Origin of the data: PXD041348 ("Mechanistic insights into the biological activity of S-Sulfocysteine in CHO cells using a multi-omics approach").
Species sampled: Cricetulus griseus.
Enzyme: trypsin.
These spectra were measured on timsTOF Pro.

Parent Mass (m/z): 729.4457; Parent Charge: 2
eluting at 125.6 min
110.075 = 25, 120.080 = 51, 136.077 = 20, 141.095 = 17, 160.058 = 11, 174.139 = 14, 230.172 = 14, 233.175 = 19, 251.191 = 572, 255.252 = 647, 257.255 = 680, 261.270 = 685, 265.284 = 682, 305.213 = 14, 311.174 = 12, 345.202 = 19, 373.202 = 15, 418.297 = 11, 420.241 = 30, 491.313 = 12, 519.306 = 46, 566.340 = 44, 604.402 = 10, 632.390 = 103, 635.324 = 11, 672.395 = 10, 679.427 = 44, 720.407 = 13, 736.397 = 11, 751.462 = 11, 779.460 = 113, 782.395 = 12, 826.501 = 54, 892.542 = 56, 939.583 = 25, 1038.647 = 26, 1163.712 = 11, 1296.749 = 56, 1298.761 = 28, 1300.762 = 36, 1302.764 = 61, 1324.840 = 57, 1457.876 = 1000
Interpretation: (tmtpro)-DVLFLK(tmtpro)D
Reliability: high
PTMs: a TMTpro tag on the N-terminus and a TMTpro tag on K6 | Molecular formula: C56[13C]14H114N10[15N]4O18 | Mass error: -1.2 ppm | Intensity explained: 31% | Bond coverage: 6 of 6 | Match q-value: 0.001 | Observed mass: 1456.877 Da | Order not fixed by the main ion series: none
What each peak is: immonium F = 120.08 | cleaved tag = 305.21 | b1 = 420.24 | a2 = 491.31 | b2 = 519.31 | y2 = 566.34 | a3 = 604.40 | b3 = 632.39 | y3 = 679.43 | a4 = 751.46 | b4 = 779.46 | y4 = 826.50 | b5 = 892.54 | y5 = 939.58 | y6 = 1038.65 | b6 = 1324.84 | prec = 1457.88